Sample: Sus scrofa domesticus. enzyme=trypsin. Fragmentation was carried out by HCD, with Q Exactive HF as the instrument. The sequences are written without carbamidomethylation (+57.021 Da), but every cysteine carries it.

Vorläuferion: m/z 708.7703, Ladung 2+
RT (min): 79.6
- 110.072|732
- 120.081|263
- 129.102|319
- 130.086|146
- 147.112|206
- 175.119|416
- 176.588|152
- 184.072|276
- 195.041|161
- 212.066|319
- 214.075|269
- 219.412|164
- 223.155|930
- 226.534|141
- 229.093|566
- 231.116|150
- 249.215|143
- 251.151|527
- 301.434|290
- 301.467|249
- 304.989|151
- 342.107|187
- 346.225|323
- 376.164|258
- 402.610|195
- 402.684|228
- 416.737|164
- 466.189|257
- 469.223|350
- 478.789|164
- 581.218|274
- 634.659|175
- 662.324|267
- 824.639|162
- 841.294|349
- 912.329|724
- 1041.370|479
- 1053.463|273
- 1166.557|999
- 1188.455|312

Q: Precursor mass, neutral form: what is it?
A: Computed: 1415.526 Da. Method: (m/z − 1.00728) × 2.

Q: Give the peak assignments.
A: 120.081 is imm. F; 175.119 is y1; 212.066 is b2-17; 229.093 is b2; 376.164 is b3; 466.189 is y3; 581.218 is y4; 841.294 is y6; 912.329 is y7; 1041.370 is y8; 1188.455 is y9

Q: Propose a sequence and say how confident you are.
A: NNFEAMEDCMR
Confidence: confident

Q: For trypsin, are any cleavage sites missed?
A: It has none.

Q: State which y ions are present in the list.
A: y1, y3, y4, y6, y7, y8 and y9.